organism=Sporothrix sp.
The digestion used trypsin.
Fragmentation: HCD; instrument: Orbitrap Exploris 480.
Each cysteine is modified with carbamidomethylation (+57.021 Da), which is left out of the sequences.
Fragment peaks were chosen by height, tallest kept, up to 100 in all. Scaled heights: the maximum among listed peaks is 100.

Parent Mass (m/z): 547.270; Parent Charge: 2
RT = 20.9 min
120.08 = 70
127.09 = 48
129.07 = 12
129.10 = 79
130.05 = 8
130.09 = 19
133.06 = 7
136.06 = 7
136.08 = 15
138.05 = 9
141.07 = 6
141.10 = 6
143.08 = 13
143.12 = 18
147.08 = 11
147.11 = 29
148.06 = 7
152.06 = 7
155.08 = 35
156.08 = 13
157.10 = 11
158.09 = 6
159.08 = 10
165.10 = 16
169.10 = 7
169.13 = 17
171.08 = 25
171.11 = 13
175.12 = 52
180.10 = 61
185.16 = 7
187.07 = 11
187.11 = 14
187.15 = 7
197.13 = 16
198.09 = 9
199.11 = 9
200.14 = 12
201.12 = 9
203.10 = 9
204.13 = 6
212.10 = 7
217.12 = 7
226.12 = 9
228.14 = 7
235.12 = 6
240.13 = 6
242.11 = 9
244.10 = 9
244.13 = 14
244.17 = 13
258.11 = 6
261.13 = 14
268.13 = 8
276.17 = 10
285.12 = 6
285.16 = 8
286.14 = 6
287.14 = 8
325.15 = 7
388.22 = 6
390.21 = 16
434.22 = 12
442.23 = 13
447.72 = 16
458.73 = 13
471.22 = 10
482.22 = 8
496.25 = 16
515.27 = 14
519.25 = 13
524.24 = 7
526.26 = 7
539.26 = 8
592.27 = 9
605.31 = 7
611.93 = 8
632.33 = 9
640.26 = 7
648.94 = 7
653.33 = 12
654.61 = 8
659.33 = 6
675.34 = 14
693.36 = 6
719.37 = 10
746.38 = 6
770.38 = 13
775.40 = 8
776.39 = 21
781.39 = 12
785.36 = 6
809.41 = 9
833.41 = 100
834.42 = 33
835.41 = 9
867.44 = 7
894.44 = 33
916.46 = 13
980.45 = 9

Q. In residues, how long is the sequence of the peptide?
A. 10 residues.

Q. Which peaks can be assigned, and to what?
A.
158.09 → y1-NH3
175.12 → y1
197.13 → b2-CH4SO
261.13 → b2
390.21 → y3
482.22 → y9-NH3^2+
515.27 → precursor-CH4SO^2+
519.25 → y4
632.33 → y5
719.37 → y6
776.39 → y7
833.41 → y8
916.46 → y9-CH4SO
980.45 → y9

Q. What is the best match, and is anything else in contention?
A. IM[Oxidation]GGSLEQSR
Chance of being right: 99%

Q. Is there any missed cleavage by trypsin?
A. No site was missed.

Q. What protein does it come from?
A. T-complex protein 1 subunit theta (CCT8, A0ABP0BWP0, Sporothrix eucalyptigena), residues 207 to 216 (not unique: other genes encoding it, 1).

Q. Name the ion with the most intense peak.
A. The peak at m/z 833.41 belongs to y8, i.e. the last 8 residues (GGSLEQSR), charge 1+.

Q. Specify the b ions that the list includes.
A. b2.